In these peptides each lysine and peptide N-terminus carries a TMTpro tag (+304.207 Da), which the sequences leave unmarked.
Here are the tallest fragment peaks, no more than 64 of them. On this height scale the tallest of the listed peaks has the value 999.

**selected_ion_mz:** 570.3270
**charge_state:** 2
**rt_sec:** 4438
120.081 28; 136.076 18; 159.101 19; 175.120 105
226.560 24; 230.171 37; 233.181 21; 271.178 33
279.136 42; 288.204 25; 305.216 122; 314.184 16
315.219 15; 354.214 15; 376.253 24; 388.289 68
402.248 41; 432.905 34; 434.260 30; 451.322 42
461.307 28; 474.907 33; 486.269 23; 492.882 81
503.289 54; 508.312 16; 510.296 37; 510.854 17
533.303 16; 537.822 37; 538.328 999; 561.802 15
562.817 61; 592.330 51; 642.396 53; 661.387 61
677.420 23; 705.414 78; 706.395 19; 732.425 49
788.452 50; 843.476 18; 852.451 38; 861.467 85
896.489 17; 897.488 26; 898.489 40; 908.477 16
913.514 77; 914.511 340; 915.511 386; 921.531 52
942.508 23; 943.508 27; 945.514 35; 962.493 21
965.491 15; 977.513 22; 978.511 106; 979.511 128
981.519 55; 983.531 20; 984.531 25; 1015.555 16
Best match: EGTLM[Oxidation]IR [90%]
Modified residues: oxidation on M5
Molecular formula: C42[13C]7H87N11[15N]2O15S
Calculated monoisotopic mass: 1138.6341 Da
Mass error: +4.7 ppm
Share of listed intensity explained: 39%
Protein's organism: Mus musculus
Order not shown by the fragments: G2-T3
Assignments: 175.120 -> y1 | 288.204 -> y2 | 706.395 -> y6 | 434.260 -> b1 | 592.330 -> b3 | 705.414 -> b4 | 852.451 -> b5 | 271.178 -> y2-NH3 | 642.396 -> y6-CH4SO | 788.452 -> b5-CH4SO | 677.420 -> a4 | 538.328 -> parent-CH4SO++ | 305.216 -> cleaved tag

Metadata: The sample under study is from Mus musculus. The study examines how protein solubility changes in the mouse hippocampus during aging, profiling soluble and insoluble protein fractions. Samples from different ages and fractions were labelled with 18-plex TMT, pooled, and fractionated by basic pH reverse phase chromatography, so each run holds all conditions. Cleaved with trypsin. Instrument: Orbitrap Exploris 480, HCD.